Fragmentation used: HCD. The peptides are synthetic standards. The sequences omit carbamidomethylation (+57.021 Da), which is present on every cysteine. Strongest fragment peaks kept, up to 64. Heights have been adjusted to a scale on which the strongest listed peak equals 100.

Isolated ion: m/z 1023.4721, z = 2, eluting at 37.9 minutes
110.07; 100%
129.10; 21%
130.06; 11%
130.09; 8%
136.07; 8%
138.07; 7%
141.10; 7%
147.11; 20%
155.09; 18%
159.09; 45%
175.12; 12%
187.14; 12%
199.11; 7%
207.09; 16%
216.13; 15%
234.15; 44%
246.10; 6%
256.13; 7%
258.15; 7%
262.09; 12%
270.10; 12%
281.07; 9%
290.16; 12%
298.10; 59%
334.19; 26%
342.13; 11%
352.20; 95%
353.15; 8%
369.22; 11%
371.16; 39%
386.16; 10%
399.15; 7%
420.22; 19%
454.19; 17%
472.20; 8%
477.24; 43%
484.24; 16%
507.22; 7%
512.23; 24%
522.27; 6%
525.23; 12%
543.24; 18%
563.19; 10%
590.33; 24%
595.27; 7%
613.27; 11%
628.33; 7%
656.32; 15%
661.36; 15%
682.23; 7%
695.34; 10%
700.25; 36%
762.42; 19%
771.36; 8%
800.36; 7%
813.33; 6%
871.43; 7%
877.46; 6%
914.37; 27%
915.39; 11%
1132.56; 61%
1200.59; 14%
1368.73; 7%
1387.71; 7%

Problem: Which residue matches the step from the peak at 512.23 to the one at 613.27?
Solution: The peaks are 101.04 apart, matching threonine (T) with residue mass 101.05.

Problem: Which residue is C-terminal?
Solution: Lysine (K)

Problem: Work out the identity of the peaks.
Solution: {"147.11": "y1 +K", "234.15": "y2 +S", "420.22": "y3 +W", "477.24": "y4 +G", "590.33": "y5 +L", "661.36": "y6 +A", "762.42": "y7 +T", "1132.56": "y11", "352.20": "b3 +TLH", "512.23": "b4 +C", "613.27": "b5 +T", "914.37": "b7 +WD", "129.10": "y1-H2O", "130.09": "y1-NH3", "216.13": "y2-H2O", "334.19": "b3-H2O", "595.27": "b5-H2O", "187.14": "a2", "484.24": "a4", "256.13": "int. PGT", "262.09": "int. CT", "270.10": "int. HC-CO", "298.10": "int. HC", "371.16": "int. DPGT", "399.15": "int. HCT", "472.20": "int. PGTDT", "543.24": "int. PGTDTA", "563.19": "int. CTWD", "110.07": "Imm-H", "159.09": "Imm-W"}

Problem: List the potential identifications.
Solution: TLHCTWDPGTDTALGWSK
Conf.: 99%
Alternatives: nothing close

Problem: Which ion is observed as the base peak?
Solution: The ion Imm-H gives the peak at m/z 110.07; it corresponds to the immonium ion of histidine.

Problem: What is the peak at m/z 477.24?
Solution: m/z 477.24 is labelled y4, which refers to the last 4 residues (GWSK), charge 1+.